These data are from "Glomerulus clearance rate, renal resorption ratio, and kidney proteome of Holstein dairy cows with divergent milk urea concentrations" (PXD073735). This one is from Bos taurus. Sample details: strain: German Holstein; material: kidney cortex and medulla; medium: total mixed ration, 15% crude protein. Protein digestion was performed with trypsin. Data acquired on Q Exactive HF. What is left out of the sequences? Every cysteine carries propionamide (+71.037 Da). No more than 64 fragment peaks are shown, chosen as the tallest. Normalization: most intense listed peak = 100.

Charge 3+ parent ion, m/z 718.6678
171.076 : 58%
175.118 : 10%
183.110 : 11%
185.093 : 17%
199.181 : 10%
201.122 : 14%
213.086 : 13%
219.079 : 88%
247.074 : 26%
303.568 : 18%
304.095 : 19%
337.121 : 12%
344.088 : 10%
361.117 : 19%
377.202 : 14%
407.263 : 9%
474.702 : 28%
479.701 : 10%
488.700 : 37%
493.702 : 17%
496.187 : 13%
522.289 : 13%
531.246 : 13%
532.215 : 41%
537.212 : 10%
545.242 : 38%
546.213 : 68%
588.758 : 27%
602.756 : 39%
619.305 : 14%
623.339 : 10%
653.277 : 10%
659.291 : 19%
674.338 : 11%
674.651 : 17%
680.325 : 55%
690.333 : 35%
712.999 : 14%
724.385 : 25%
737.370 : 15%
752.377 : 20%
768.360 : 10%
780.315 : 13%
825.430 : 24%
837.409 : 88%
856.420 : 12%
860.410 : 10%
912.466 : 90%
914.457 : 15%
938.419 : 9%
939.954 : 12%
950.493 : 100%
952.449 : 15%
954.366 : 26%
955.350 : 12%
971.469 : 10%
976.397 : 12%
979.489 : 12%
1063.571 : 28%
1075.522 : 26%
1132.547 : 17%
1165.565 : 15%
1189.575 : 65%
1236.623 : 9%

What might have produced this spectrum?
DPDDHTVCHLLFANQTEK
Confidence: firm

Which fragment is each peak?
{"377.202": "y3", "619.305": "y5", "690.333": "y6", "837.409": "y7", "950.493": "y8", "1063.571": "y9", "737.370": "y12++", "856.420": "y14++", "971.469": "y16++", "680.325": "y17+++", "213.086": "b2", "780.315": "b7", "954.366": "b8", "546.213": "b9++", "602.756": "b10++", "659.291": "b11++", "768.360": "b13++", "537.212": "b9-H2O++", "185.093": "a2", "712.999": "p-NH3+++"}
Probably mixed in: DMGGYSTTTDFIK/2 at m/z 718.32, with b2 247.074, b3 304.095, b4 361.117, y3 407.263, y4 522.289, y5 623.339, y6 724.385, y7 825.430, y8 912.466, y9 1075.522, y10 1132.547, y11 1189.575